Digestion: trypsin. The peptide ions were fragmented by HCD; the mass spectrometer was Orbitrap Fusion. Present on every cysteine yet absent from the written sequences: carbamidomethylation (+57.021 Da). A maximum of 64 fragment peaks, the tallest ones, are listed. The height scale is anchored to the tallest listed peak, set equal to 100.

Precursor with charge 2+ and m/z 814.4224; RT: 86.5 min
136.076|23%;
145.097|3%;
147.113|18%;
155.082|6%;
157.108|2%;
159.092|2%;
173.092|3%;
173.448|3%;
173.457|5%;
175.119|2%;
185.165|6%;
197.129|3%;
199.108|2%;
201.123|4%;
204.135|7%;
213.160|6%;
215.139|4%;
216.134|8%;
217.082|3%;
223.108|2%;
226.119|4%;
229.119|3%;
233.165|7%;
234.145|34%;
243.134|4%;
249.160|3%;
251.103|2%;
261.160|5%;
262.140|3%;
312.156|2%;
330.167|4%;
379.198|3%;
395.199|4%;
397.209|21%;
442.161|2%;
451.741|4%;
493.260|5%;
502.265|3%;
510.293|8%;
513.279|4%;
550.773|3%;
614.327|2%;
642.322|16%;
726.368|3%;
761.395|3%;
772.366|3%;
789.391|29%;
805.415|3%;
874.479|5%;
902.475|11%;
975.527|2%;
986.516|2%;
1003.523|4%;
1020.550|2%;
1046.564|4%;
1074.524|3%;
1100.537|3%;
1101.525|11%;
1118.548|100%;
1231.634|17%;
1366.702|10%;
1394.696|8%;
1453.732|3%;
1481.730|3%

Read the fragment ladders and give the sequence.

The precursor at m/z 814.4224 with charge 2+ has a neutral mass of 1626.830 Da.

Stepping through the y ions from the C-terminus, beginning from water plus a proton (19.018):
y1 147.113: +128.095 = K
y2 234.145: +87.032 = S
y3 397.209: +163.064 = Y
y4 510.293: +113.084 = L/I
y6 726.368: +216.075 = possibly D + T, or E + S (order not shown)
y8 986.516: +260.148 = possibly F + L/I (order not shown)
From: last y ion; to: whole peptide (MH+); difference: 641.32 = residues left unassigned

In the b series, reading runs from the N-terminus and begins at a proton (1.007):
b? 513.279: +512.272 = residues left unassigned
b? 642.322: +129.043 = E
b? 789.391: +147.069 = F
b? 902.475: +113.084 = L/I
b? 1003.523: +101.048 = T
b? 1118.548: +115.025 = D
b? 1231.634: +113.086 = L/I
b? 1394.696: +163.062 = Y
b? 1481.730: +87.034 = S
Mass difference, last b ion to MH+ minus H2O: 128.10 = K

Together the steps give (512.272 Da)EFLTDLYSK, with each open stretch written as its mass. Each L may be isoleucine.

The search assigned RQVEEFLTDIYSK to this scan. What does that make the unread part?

RQVE accounts for the 512.272 gap (calc. 512.271).
The whole peptide comes to 1626.825 Da, against 1626.830 measured.

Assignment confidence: 99%
Ion assignments: 136.08 (Y immonium) | 147.11 (y1) | 197.13 (internal-LT-H2O) | 201.12 (internal-VE-CO) | 215.14 (internal-LT) | 216.13 (y2-H2O) | 217.08 (internal-TD) | 223.11 (internal-YS-CO) | 229.12 (internal-VE) | 233.17 (internal-FL-CO) | 234.15 (y2) | 251.10 (internal-YS) | 261.16 (internal-FL) | 312.16 (internal-LTD-H2O) | 330.17 (internal-LTD) | 379.20 (y3-H2O) | 395.20 (b6^2) | 397.21 (y3) | 451.74 (b7^2) | 502.27 (b8^2) | 510.29 (y4) | 513.28 (b4) | 550.77 (b9-H2O^2) | 614.33 (a5) | 642.32 (b5) | 726.37 (y6) | 761.40 (a6) | 772.37 (b6-NH3) | 789.39 (b6) | 805.42 (prec-H2O^2) | 874.48 (a7) | 902.48 (b7) | 975.53 (a8) | 986.52 (y8) | 1003.52 (b8) | 1100.54 (b9-H2O) | 1101.53 (b9-NH3) | 1118.55 (b9) | 1231.63 (b10) | 1366.70 (a11) | 1394.70 (b11) | 1453.73 (y12-H2O) | 1481.73 (b12)